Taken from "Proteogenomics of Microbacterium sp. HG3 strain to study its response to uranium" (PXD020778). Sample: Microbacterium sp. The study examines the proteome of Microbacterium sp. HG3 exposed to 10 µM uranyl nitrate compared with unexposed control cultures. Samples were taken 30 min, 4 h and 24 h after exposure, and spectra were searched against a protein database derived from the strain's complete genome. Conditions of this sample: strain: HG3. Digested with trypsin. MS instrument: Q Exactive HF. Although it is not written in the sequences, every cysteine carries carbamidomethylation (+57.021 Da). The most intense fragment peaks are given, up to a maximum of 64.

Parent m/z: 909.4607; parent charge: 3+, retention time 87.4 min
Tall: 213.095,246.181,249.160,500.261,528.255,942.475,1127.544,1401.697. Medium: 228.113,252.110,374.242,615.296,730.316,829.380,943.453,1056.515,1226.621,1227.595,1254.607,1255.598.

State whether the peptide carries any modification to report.
No, there is none to report.

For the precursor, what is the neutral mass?
From (m/z − 1.00728) × 3 we get 2725.360 Da.

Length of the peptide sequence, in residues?
25 residues.

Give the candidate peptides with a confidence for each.
YLGGHSDVLGGAVVFADDRFFEQVK (confidence 99%)

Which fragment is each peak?
- y2, 246.181
- y3, 374.242
- y10, 1254.607
- y11, 1401.697
- b5, 528.255
- b6, 615.296
- b7, 730.316
- b8, 829.380
- b9, 942.475
- b11, 1056.515
- b12, 1127.544
- b13, 1226.621
- a2, 249.160
- a5, 500.261
- int(GGH), 252.110

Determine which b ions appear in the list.
b5, b6, b7, b8, b9, b11, b12 and b13.

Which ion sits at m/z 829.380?
Assignment for m/z 829.380: b8, i.e. the first 8 residues (YLGGHSDV), charge 1+.

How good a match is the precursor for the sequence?
Computed m/z 909.4573, giving +3.8 ppm error.

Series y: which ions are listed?
y2, y3, y10 and y11.